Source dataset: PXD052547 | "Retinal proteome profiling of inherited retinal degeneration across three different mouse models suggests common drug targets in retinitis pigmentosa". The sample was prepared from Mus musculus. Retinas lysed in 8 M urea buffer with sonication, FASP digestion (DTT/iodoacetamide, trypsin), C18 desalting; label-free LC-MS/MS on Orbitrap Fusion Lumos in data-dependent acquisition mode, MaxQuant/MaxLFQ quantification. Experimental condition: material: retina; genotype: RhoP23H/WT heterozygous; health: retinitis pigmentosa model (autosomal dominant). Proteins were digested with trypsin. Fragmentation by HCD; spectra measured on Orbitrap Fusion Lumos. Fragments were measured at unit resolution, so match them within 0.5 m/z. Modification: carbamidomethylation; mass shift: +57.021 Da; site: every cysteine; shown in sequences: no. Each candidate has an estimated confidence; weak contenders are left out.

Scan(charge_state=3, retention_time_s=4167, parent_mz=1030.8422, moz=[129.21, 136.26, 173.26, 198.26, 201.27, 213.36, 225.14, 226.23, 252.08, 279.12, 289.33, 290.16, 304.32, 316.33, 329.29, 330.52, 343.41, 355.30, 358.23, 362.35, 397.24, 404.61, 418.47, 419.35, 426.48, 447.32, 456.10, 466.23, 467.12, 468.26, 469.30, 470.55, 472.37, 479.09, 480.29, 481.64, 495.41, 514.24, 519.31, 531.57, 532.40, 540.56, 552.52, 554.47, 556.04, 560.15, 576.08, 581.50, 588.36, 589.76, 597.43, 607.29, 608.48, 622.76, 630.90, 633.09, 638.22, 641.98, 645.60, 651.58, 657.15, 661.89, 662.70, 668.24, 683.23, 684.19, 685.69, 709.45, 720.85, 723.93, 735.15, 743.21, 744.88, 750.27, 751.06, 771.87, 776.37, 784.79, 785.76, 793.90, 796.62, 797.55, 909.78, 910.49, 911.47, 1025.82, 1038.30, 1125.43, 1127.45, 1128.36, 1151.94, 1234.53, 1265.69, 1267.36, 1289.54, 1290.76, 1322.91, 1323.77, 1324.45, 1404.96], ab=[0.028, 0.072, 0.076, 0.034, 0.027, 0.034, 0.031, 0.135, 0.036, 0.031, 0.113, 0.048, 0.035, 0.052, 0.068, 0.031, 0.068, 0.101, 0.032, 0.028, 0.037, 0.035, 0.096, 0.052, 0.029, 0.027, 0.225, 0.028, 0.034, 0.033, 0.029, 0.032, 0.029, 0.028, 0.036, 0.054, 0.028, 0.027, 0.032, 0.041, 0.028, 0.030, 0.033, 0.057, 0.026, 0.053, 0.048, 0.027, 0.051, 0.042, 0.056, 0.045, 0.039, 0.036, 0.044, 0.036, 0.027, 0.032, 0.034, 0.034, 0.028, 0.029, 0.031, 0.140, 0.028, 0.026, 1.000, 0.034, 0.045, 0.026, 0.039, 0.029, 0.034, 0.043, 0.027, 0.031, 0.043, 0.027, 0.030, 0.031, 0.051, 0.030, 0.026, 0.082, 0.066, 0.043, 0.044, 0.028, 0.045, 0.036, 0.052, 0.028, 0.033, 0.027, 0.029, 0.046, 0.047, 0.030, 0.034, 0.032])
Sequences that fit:
- KAEPQELLQLDGYTVDYTDPQPGLEGGR as its M+1 isotope	fairly confident, 85%
Mods: none
Share of listed intensity explained: 33%
Organism: Mus musculus
Fragment matches:
136.26	Y immonium
289.33	y3
329.29	b3
418.47	y4
426.48	b4
531.57	y5
554.47	b5
588.36	y6
685.69	y7
909.78	b8
910.49	y9
1265.69	b11
1322.91	b12
1323.77	b12 M+1